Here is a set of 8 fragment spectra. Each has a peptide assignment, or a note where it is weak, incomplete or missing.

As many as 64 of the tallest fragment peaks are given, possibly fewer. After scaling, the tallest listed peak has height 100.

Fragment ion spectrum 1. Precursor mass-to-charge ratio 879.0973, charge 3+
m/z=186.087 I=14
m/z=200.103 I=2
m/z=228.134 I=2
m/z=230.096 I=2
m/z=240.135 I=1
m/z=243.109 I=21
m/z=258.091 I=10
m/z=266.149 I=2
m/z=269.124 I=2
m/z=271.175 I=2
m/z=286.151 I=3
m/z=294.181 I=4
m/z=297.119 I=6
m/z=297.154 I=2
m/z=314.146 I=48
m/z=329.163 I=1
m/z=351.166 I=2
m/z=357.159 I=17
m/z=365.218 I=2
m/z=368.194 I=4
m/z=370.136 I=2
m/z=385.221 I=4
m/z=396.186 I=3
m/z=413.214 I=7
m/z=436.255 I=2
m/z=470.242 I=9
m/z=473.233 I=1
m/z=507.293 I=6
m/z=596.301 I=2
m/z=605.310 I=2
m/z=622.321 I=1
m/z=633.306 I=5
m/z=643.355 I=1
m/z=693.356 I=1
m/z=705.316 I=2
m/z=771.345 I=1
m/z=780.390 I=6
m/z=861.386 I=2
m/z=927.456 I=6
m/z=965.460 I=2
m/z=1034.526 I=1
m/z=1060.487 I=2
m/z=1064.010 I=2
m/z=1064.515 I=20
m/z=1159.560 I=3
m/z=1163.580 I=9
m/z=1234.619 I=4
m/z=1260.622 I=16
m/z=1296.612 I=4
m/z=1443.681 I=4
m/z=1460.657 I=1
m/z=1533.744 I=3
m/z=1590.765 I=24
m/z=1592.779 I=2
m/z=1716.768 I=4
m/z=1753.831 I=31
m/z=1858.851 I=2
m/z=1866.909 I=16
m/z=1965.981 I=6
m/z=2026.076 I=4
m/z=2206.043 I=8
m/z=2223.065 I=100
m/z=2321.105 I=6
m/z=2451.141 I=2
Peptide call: not identified

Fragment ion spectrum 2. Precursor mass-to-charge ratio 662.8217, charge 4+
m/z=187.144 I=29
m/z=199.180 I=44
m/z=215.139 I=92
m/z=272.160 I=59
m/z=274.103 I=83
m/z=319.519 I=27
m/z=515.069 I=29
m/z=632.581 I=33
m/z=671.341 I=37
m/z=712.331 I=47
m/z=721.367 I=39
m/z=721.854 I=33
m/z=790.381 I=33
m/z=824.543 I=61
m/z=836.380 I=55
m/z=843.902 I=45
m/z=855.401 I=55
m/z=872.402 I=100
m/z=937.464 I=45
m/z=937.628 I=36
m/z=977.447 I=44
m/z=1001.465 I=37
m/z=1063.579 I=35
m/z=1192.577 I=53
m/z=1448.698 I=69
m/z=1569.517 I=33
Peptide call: unidentified

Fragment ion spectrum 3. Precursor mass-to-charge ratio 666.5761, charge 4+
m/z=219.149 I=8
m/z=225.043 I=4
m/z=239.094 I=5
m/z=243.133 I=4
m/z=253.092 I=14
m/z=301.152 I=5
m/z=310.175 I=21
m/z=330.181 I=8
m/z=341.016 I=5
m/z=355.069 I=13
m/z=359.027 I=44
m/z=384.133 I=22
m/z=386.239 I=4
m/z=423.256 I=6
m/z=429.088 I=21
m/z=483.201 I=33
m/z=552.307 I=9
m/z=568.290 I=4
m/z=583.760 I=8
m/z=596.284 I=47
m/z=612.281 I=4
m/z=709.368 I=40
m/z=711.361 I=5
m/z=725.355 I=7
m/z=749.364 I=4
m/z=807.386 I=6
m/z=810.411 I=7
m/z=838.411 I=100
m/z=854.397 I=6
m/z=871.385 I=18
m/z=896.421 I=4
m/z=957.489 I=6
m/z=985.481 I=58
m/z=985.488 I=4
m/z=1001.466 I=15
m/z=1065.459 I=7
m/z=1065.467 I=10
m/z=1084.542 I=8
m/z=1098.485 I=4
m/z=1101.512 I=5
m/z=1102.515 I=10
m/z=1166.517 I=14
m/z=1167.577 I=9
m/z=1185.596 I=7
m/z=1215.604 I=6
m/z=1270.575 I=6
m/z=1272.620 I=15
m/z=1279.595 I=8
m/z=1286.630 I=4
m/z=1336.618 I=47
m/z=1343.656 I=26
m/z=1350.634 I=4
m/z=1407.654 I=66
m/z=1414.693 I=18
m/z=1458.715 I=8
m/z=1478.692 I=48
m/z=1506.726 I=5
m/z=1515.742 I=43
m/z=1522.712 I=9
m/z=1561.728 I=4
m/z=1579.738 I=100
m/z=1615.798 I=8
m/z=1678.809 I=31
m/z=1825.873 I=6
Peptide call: DHMVLLEFVTAAGITH[+57.0215]GM[+15.9949]DELYK, moderate, 65%; DHMVLLEFVTAAGITHGM[+15.9949]D[+57.0215]ELYK, very low, 10%
Matched peaks for the first candidate: 310.175 = y2, 423.256 = y3, 552.307 = y4, 871.385 = y7, 1065.467 = y8, 1166.517 = y9, 583.760 = y9^2, 1279.595 = y10, 1336.618 = y11, 1407.654 = y12, 1478.692 = y13, 1579.738 = y14, 1678.809 = y15, 1825.873 = y16, 253.092 = b2, 384.133 = b3, 483.201 = b4, 596.284 = b5, 709.368 = b6, 838.411 = b7, 985.481 = b8, 1084.542 = b9, 1185.596 = b10, 807.386 = y7-CH4SO, 1001.466 = y8-CH4SO, 1102.515 = y9-CH4SO, 1215.604 = y10-CH4SO, 1272.620 = y11-CH4SO, 1343.656 = y12-CH4SO, 1414.693 = y13-CH4SO, 1515.742 = y14-CH4SO, 1561.728 = y14-H2O, 1167.577 = b10-H2O, 568.290 = a5, 810.411 = a7, 957.489 = a8, 243.133 = LE internal, 301.152 = TAAG internal

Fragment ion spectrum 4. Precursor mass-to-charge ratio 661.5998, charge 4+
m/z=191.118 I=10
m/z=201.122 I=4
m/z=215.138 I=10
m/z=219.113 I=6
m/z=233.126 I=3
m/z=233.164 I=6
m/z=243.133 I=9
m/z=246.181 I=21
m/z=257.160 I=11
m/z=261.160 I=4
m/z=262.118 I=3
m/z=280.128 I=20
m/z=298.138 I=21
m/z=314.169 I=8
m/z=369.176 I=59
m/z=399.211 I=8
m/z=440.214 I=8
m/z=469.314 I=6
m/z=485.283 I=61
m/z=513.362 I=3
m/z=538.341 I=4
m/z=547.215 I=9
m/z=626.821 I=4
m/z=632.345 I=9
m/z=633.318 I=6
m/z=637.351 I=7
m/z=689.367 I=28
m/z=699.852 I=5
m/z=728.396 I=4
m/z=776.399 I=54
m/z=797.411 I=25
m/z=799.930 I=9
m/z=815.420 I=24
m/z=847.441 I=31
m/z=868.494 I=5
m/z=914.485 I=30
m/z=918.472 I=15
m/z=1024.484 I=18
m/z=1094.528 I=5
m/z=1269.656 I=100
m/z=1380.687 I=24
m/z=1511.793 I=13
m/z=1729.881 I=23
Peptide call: KVQLSD[+57.0215]SVFAIEPNNHAVYLDVK, very low, 35%
Matched peaks: 246.181 = y2, 637.351 = y5, 1269.656 = y11, 699.852 = y12^2, 1511.793 = y13, 1729.881 = y15, 469.314 = b4, 728.396 = b6, 815.420 = b7, 914.485 = b8, 626.821 = y11-NH3^2, 1380.687 = y12-H2O, 538.341 = b5-H2O, 797.411 = b7-H2O, 399.211 = b7-H2O^2, 191.118 = FA-CO internal, 201.122 = LS internal, 215.138 = IE-CO internal, 219.113 = FA internal, 243.133 = IE internal, 314.169 = AIE internal

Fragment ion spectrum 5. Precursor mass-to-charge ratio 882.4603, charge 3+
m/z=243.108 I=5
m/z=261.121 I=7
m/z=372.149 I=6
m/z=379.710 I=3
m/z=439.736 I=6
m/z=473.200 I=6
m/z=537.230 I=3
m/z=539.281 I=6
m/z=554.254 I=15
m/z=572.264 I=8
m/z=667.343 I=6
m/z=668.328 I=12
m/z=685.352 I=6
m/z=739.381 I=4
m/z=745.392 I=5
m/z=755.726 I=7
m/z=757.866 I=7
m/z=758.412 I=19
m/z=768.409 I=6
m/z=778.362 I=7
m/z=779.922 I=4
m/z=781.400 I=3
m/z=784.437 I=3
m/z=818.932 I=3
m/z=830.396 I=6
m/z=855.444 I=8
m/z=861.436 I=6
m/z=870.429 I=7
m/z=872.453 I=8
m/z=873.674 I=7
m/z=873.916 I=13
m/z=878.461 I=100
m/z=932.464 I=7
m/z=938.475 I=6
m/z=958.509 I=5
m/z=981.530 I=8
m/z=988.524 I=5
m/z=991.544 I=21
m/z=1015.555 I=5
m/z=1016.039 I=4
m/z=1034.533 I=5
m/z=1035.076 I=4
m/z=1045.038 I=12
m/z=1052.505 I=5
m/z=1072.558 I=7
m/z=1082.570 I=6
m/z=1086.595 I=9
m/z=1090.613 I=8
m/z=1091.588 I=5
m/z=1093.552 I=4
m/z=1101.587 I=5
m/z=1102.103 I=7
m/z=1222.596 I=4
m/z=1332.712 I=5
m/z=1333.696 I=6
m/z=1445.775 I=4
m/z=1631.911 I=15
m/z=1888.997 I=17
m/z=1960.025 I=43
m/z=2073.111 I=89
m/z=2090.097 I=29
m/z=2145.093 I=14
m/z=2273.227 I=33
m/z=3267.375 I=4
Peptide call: AN[+0.9840]GQTVLAEGEKINQVLPLEGFSTK via the M+1 peak, moderate, 70%; ANGQ[+0.9840]TVLAEGEKINQVLPLEGFSTK via the M+1 peak, very low, 15%
Matched peaks for the first candidate: 539.281 = y5, 668.328 = y6, 781.400 = y7, 878.461 = y8, 439.736 = y8^2, 991.544 = y9, 1090.613 = y10, 1332.712 = y12, 1445.775 = y13, 1888.997 = y17, 1960.025 = y18, 2073.111 = y19, 1086.595 = y20^2, 2273.227 = y21, 372.149 = b4, 473.200 = b5, 572.264 = b6, 685.352 = b7, 861.436 = y8-NH3, 554.254 = b6-H2O, 667.343 = b7-H2O, 1045.038 = b20-NH3^2, 2145.093 = b21-H2O, 243.108 = NQ internal

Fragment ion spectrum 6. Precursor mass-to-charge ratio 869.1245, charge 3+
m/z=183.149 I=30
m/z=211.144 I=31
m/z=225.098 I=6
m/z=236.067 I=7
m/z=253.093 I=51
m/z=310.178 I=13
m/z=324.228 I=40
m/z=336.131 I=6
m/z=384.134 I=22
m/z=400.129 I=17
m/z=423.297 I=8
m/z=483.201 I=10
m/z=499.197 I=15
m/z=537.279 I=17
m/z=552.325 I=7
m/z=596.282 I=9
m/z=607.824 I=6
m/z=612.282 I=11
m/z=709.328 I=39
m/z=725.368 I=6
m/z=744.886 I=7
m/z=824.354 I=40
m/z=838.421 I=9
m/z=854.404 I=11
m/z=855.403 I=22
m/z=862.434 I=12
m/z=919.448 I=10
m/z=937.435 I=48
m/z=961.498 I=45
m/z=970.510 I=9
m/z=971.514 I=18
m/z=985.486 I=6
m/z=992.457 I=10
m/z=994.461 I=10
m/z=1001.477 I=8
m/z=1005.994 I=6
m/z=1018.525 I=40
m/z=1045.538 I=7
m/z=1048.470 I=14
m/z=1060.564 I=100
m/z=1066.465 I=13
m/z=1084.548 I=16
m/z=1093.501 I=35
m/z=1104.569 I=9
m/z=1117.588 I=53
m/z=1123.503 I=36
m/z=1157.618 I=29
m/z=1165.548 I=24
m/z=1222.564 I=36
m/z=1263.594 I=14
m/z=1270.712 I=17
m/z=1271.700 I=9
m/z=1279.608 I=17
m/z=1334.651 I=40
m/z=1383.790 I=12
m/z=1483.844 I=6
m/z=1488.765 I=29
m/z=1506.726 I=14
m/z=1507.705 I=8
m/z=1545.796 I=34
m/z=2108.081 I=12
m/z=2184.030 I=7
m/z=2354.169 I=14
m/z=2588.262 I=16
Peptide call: FMETVAQ[-17.0265]FERILNDSGLIRLNR, very low, 30%
Matched peaks: 1157.618 = y10, 1270.712 = y11, 1383.790 = y12, 1066.465 = b9, 1222.564 = b10

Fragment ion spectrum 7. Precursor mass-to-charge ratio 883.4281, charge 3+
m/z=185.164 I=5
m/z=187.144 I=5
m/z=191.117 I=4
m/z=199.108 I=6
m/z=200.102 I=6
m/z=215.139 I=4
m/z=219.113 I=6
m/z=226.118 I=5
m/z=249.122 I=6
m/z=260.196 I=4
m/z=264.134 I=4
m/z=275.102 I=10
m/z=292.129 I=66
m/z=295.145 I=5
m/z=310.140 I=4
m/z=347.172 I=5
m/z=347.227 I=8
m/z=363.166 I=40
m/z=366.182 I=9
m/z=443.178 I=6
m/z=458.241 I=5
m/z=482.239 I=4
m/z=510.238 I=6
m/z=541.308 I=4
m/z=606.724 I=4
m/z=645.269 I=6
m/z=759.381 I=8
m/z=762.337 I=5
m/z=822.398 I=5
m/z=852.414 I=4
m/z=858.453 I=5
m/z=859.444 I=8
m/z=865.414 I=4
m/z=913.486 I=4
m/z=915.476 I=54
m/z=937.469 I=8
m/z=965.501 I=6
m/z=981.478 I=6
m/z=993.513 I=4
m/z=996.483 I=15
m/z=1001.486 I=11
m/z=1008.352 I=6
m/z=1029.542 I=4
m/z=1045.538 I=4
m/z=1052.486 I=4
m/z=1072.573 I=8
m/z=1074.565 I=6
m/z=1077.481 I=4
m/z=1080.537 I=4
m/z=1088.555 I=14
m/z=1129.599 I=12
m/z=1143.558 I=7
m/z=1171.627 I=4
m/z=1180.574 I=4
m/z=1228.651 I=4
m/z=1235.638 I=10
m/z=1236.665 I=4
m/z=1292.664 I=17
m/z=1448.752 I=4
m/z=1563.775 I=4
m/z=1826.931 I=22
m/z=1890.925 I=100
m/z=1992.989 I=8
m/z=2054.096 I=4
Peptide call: YQAFFTPTEDGVYTIVM[+15.9949]QH[+57.0215]TVK, moderate, 70%
Matched peaks: 347.227 = y3, 541.308 = y4, 915.476 = y7, 458.241 = y7^2, 1129.599 = y9, 1292.664 = y10, 1448.752 = y12, 1563.775 = y13, 1890.925 = y16, 996.483 = y17^2, 1143.558 = y19^2, 292.129 = b2, 363.166 = b3, 510.238 = b4, 1826.931 = y16-CH4SO, 275.102 = b2-NH3, 264.134 = a2, 482.239 = a4, 187.144 = TI-CO internal, 191.117 = AF-CO internal, 199.108 = TP internal, 200.102 = QA internal, 215.139 = TI internal, 219.113 = AF internal, 249.122 = FT internal, 295.145 = FF internal, 347.172 = QAF internal, 366.182 = AFF internal, 443.178 = PTED internal

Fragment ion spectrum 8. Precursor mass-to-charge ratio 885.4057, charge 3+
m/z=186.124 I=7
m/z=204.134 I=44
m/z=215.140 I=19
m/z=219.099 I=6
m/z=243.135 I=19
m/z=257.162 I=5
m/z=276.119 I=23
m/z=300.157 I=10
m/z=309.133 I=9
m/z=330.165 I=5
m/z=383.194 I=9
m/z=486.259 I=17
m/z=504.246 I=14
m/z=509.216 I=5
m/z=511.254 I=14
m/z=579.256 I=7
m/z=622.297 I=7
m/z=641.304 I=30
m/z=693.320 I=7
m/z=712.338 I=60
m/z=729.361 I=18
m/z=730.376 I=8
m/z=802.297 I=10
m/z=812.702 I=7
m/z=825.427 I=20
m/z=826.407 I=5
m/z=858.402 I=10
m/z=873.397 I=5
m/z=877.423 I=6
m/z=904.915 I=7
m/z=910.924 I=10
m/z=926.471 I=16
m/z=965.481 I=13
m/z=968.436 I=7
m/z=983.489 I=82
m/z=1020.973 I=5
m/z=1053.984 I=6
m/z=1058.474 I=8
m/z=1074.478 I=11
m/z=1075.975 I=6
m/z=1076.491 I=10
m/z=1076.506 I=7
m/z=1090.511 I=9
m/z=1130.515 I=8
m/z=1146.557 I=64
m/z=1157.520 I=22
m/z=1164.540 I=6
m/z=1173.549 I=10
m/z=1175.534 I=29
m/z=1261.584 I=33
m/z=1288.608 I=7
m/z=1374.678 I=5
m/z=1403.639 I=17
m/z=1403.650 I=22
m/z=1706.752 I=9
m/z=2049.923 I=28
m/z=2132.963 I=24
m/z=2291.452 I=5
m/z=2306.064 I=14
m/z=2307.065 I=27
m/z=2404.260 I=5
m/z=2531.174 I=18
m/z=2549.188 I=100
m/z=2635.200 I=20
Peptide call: IEGAGM[+57.0215]AFESETIDYGTIAHNADGK, low, 55%
Matched peaks: 204.134 = y2, 504.246 = y5, 641.304 = y6, 712.338 = y7, 825.427 = y8, 926.471 = y9, 983.489 = y10, 1146.557 = y11, 1261.584 = y12, 1374.678 = y13, 910.924 = y17^2, 243.135 = b2, 300.157 = b3, 186.124 = y2-H2O, 965.481 = y10-H2O, 622.297 = y12-H2O^2, 729.361 = y14-H2O^2, 2132.963 = b20-H2O, 215.140 = a2, 330.165 = TID internal

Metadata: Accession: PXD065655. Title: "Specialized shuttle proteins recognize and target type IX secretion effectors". The sample comes from Flavobacterium johnsoniae. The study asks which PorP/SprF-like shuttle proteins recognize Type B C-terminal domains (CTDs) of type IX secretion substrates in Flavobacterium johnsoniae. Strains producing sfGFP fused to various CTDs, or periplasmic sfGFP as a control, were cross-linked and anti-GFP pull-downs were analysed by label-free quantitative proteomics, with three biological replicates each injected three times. Proteolysis was carried out with trypsin. MS used: Q Exactive Plus. Fragment m/z values are singly charged equivalents where a charge could be assigned, and as recorded otherwise.